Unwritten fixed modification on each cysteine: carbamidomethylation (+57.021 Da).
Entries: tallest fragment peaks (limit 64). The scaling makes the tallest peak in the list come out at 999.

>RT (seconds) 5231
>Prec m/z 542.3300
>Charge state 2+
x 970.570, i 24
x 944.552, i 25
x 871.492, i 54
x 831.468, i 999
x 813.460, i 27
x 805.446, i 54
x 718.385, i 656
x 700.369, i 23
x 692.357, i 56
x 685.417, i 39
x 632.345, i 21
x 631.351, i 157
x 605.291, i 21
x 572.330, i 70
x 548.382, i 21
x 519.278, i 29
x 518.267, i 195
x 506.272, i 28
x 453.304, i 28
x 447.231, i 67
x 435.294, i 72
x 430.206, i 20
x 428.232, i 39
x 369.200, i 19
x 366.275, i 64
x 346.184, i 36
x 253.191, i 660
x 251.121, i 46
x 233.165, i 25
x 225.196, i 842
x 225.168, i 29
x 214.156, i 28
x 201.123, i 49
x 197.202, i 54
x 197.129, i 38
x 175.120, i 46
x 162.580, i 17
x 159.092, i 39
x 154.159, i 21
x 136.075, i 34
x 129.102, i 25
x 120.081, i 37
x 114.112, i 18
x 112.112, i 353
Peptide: [Delta:H(2)C(2)]-ILISLATGNR - 85%
Mods: an acetaldehyde adduct on the N-terminus; Intensity explained: 84%; Bond coverage: 8 of 9; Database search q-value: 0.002; Neutral mass: 1082.645 Da; Residues the ladder does not order: G8-N9
Assigned peaks: 175.120 [y1] | 346.184 [y3] | 447.231 [y4] | 518.267 [y5] | 631.351 [y6] | 718.385 [y7] | 831.468 [y8] | 944.552 [y9] | 253.191 [b2] | 366.275 [b3] | 453.304 [b4] | 430.206 [y4-NH3] | 251.121 [y5-NH3²⁺] | 700.369 [y7-H2O] | 813.460 [y8-H2O] | 435.294 [b4-H2O] | 548.382 [b5-H2O] | 112.112 [a1] | 225.196 [a2] | 201.123 [internal IS]

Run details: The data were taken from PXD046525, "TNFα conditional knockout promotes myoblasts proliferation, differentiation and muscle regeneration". The sample was obtained from Mus musculus. Conditions of this sample: material: primary myoblasts; genotype: floxed control (Tnf flox); time: 2 days differentiation; extract: nuclear protein fraction. Protease used: trypsin. The measurements used Orbitrap Exploris 480 as the mass spectrometer and HCD for fragmentation.